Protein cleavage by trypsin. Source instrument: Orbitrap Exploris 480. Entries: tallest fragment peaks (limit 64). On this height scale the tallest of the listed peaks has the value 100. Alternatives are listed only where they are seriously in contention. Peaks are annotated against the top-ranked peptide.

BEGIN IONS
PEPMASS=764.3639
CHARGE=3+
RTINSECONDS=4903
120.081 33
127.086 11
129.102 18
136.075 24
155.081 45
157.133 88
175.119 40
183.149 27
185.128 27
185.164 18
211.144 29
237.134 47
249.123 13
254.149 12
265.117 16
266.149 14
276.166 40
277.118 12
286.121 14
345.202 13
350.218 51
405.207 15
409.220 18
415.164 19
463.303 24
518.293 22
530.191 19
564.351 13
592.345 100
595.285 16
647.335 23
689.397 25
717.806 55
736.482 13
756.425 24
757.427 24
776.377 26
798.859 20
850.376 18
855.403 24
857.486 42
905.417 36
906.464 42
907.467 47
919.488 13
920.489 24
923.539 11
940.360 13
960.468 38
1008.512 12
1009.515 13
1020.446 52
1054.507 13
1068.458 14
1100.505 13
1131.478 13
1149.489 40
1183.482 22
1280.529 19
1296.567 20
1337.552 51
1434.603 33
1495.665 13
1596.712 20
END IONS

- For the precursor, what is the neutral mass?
  2290.070 Da, calculated as (m/z − 1.00728) × 3.

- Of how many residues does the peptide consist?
  A total of 20 residues.

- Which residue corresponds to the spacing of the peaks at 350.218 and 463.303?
  Taking the difference yields 113.085, in agreement with leucine or isoleucine (L/I), residue mass 113.084.

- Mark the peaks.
  175.119 is y1+ +R, 276.166 is y2+ +T, 405.207 is y3+ +E, 518.293 is y4+ +L, 647.335 is y5+ +E, 776.377 is y6+ +E, 905.417 is y7+ +E, 1020.446 is y8+ +D, 1149.489 is y9+ +E, 1280.529 is y10+ +M, 1337.552 is y11+ +G, 1434.603 is y12+ +P, 717.806 is y12++, 850.376 is y15++ +PPA, 237.134 is b2+ +VH, 350.218 is b3+ +L, 463.303 is b4+ +L, 592.345 is b5+ +E, 689.397 is b6+ +P, 345.202 is b6++, 857.486 is b8+ +PA, 1131.478 is y9-H2O+, 564.351 is a5+, 127.086 is int. PG-CO, 155.081 is int. PG, 266.149 is int. PPA, 286.121 is int. PGM, 415.164 is int. PGME, 530.191 is int. PGMED

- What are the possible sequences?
  VHLLEPPAPGMEDEEELETR, probability 99%
Likely interfering peptide: AISTPIITAQLDKDDDADYAR/3 at m/z 764.72, with 185.128 is b2+, 409.220 is y3+, 595.285 is y5+, 940.360 is y8+, 1068.458 is y9+, 1183.482 is y10+, 1296.567 is y11+, 1495.665 is y13+, 1596.712 is y14+